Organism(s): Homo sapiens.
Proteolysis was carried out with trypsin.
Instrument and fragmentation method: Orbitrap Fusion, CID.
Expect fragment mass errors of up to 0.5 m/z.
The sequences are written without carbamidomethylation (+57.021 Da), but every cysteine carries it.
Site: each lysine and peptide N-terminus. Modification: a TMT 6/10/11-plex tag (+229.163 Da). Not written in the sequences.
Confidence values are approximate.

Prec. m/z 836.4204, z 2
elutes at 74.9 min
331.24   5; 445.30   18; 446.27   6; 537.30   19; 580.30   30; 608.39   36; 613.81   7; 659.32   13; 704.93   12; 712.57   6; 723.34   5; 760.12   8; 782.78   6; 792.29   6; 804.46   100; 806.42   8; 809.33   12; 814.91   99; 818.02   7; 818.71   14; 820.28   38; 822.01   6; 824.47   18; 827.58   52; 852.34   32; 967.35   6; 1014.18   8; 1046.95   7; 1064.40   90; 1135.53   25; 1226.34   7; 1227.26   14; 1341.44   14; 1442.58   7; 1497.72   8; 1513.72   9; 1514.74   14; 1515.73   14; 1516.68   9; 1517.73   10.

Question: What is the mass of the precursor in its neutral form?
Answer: A neutral mass of 1670.826 Da follows from (m/z − 1.00728) × 2.

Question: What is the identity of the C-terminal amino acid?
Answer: R, arginine.

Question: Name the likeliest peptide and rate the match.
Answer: TNYPFPGETFNR (prob. 99%)

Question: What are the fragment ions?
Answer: 331.24 (b1), 445.30 (b2), 446.27 (b2 13C), 537.30 (y4), 580.30 (a3), 608.39 (b3), 723.34 (y6), 820.28 (y7), 824.47 (a5), 827.58 (precursor-H2O 2+), 852.34 (b5), 967.35 (y8), 1064.40 (y9), 1135.53 (b8), 1227.26 (y10), 1341.44 (y11), 1497.72 (b11)

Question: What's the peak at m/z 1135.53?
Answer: Assignment for m/z 1135.53: b8, i.e. the first 8 residues (TNYPFPGE), charge 1+.

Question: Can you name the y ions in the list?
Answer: y4, y6, y7, y8, y9, y10 and y11.

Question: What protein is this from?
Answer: Glycogen debranching enzyme (AGL, P35573), residues 48 to 59.